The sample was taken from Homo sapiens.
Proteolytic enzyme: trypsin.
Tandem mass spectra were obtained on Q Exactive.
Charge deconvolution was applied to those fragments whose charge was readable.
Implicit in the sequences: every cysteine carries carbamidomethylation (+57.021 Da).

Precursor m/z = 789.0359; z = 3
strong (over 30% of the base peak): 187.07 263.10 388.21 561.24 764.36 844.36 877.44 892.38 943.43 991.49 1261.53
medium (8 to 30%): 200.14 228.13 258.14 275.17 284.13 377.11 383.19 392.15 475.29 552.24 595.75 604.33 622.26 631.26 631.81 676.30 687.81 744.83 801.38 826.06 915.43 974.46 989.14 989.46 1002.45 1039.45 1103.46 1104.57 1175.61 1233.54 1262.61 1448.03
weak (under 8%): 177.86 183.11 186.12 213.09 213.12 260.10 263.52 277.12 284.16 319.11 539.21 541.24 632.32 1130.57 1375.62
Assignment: GEMSRPGEVCSALNLCESLQK
Probability correct: 0.99
Modifications: only the fixed ones
Elemental formula: C95H161N29O35S3
Precursor error: -0.6 ppm
Matched intensity: 71%
Cleavages seen: 13 of 20
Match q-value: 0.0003
Protein: Prosaposin (PSAP, P07602)
Species: Homo sapiens
Measured neutral mass: 2364.086 Da
Identified fragments:
mz,ion
187.07,b2
200.14,int LN-28
228.13,int LN
258.14,y2-17
260.10,int VC
275.17,y2
284.13,int PGE
319.11,int CSA
377.11,int CES
383.19,int PGEV
475.29,y4
552.24,b10^2
561.24,b5
595.75,b11^2
604.33,y5
622.26,b12-18^2
631.26,b12^2
687.81,b13^2
744.83,b14^2
764.36,y6
801.38,b15^2
844.36,b8
877.44,y7
915.43,a9
943.43,b9
974.46,y8-17
991.49,y8
1103.46,b10
1104.57,y9
1175.61,y10
1233.54,a12
1261.53,b12